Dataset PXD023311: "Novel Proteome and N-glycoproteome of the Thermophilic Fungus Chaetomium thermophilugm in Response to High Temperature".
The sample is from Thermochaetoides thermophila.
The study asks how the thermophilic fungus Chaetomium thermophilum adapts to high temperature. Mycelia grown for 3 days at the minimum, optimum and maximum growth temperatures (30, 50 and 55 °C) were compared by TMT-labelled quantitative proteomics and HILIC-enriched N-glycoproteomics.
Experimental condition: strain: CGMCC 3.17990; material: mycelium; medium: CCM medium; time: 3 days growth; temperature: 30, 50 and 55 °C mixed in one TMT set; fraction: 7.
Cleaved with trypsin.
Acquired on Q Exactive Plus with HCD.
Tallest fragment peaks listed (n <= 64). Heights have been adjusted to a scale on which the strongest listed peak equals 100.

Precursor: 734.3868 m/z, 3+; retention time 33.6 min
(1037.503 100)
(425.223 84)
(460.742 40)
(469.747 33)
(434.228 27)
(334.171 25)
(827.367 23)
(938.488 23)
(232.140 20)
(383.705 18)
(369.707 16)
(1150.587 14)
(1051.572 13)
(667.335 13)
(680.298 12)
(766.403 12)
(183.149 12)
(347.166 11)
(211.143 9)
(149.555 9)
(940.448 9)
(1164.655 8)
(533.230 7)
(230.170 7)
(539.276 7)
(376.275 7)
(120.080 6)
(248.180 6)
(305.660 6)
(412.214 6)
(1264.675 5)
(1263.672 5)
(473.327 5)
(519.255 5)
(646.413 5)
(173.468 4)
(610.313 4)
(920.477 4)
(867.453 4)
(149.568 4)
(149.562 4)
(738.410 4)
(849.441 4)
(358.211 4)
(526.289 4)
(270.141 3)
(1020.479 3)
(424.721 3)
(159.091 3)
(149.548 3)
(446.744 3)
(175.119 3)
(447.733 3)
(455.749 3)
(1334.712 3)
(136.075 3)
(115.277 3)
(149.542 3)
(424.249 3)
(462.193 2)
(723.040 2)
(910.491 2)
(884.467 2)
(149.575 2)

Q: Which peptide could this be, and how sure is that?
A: (tmt)-GHDAGVTAILPLFFADDGR
Conf.: 0.99

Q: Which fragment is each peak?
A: 120.08 -> imm. F, 175.12 -> y1, 183.15 -> internal LP-CO, 211.14 -> internal LP, 230.17 -> intact tag, 232.14 -> y2, 270.14 -> b3(2+), 305.66 -> b4(2+), 334.17 -> b5(2+), 347.17 -> y3, 358.21 -> internal PLF, 383.71 -> b6(2+), 424.25 -> b2, 425.22 -> b7-H2O(2+), 434.23 -> b7(2+), 460.74 -> b8-H2O(2+), 462.19 -> y4, 469.75 -> b8(2+), 519.26 -> y9(2+), 526.29 -> b9(2+), 533.23 -> y5, 539.28 -> b3, 610.31 -> b4, 667.34 -> b5, 680.30 -> y6, 738.41 -> a6, 766.40 -> b6, 827.37 -> y7, 849.44 -> b7-H2O, 867.45 -> b7, 910.49 -> a8, 920.48 -> b8-H2O, 938.49 -> b8, 940.45 -> y8, 1020.48 -> y9-NH3, 1037.50 -> y9, 1051.57 -> b9, 1150.59 -> y10, 1164.66 -> b10, 1263.67 -> y11, 1264.68 -> y11 iso1, 1334.71 -> y12

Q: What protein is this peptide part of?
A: Uncharacterized protein (CTHT_0048400, G0SB01, Chaetomium thermophilum), residues 278 to 296.

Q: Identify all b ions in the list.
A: b2, b3, b4, b5, b6, b7, b8, b9 and b10.